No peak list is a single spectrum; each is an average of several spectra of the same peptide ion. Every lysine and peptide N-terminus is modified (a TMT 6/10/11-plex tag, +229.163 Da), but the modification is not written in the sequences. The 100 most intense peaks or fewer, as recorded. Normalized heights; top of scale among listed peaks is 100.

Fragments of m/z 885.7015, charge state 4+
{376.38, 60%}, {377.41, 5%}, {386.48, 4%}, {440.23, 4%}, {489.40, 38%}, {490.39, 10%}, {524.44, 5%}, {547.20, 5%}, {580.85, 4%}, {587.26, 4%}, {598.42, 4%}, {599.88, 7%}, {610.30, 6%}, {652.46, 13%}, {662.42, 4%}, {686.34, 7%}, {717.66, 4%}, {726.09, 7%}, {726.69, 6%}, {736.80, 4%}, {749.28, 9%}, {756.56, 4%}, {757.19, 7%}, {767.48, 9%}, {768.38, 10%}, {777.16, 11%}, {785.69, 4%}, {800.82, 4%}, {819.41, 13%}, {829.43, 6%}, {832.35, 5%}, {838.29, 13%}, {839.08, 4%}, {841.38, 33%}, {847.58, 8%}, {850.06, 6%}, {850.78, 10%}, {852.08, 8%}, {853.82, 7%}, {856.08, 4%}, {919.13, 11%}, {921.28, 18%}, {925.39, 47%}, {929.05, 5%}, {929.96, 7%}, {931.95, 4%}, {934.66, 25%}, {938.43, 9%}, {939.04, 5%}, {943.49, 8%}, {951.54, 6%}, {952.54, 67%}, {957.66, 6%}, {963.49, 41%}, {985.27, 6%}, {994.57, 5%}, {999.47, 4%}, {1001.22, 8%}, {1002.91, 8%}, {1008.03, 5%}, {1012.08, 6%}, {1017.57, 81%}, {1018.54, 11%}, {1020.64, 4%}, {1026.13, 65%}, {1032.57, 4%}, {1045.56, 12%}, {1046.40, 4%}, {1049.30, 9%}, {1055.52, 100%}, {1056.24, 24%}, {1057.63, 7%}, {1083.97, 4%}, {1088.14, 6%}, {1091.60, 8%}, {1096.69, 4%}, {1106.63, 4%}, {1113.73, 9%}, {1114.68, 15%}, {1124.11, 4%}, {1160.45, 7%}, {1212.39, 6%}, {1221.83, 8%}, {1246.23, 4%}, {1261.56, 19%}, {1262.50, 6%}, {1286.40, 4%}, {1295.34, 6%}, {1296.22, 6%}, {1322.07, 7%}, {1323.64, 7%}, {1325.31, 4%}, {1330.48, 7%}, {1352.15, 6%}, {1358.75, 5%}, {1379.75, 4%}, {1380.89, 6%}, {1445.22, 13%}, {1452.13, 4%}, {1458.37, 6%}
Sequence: ATIANM[Oxidation]SPEYGATM[Oxidation]GFFPVDQVALDYLK (very strong, 99%)
Molecular formula: C155[13C]8H249N33[15N]2O48S2 | Bond coverage: 11 of 27
Matched peaks: 952.54 b16 2+ | 1026.13 b17 2+ | 376.38 y1 | 489.40 y2 | 841.38 b14-H2O 2+ | 934.66 b7 or y6-NH3 | 921.28 y14 2+ | 652.46 y3 | 819.41 y12 2+ or a6 | 777.16 b13 2+ | 850.78 b14 2+ | 490.39 y2 M+1 | 767.48 y4 | 847.58 b6 | 1323.64 b10 | 951.54 y6 | 377.41 y1 M+1 | 994.57 y15 2+

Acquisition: Organism: Zea mays. Ions fragmented via CID. Fragments were measured at unit resolution, so match them within 0.5 m/z.